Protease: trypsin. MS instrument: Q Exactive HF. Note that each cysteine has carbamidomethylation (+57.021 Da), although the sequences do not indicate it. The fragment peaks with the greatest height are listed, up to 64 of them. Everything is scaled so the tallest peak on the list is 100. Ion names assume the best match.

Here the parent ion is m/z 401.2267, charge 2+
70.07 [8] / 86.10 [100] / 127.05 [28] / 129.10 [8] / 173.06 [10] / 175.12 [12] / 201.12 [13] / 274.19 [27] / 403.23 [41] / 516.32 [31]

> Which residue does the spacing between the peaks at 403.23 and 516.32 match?
Difference 113.09, in line with leucine or isoleucine (L/I) (residue mass 113.08).

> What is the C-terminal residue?
Arginine, i.e. R.

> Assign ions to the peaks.
- 175.12: y1 +R
- 274.19: y2 +V
- 403.23: y3 +E
- 516.32: y4 +L
- 173.06: b2 +GD
- 86.10: L/I immonium

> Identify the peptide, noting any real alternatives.
GDLLEVR [99%]